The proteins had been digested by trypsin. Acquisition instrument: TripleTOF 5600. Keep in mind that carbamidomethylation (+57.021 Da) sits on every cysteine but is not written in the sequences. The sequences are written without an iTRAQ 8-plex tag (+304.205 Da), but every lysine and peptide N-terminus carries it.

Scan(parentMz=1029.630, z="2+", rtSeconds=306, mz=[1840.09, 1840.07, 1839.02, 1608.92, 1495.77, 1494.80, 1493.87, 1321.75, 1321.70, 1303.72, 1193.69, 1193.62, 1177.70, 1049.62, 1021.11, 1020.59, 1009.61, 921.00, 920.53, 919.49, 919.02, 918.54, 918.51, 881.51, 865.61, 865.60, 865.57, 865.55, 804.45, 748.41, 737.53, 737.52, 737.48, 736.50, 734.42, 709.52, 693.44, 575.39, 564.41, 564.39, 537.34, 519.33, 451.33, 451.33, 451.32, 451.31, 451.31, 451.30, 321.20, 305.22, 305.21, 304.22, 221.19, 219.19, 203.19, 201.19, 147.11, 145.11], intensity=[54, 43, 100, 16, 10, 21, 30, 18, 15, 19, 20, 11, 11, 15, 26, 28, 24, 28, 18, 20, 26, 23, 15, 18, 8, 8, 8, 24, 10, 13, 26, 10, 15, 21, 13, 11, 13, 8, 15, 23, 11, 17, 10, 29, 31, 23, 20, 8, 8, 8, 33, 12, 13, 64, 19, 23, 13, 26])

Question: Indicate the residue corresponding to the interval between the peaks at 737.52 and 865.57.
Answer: That is a gap of 128.05, so it matches glutamine (Q) (residue mass 128.06).

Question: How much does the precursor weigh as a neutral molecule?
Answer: Multiplying (m/z − 1.00728) by 2 gives a neutral mass of 2057.245 Da.

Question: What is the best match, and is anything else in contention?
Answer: KQSGPASTEIK (99%)

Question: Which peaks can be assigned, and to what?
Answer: y1 at 451.32, prec-NH3²⁺ at 1021.11, b4 at 1009.61, y9 at 1193.69, y10-H2O at 1303.72, y5 at 881.51, y2 at 564.41, y7 at 1049.62, y10 at 1321.70, y3 at 693.44, a1 at 709.52, b6 at 1177.70, b1 at 737.52, b10²⁺ at 804.45, b2 at 865.57

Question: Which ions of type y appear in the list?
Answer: y1, y2, y3, y5, y7, y9 and y10.

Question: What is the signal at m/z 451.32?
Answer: The signal at m/z 451.32 corresponds to y1, namely the last residue (K), charge 1+.

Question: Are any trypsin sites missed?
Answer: 1; cleavage was missed after K1.

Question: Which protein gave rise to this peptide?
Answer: Protein disulfide-isomerase (Ahy_A07g033739, A0A445C9Y8), residues 142 to 152.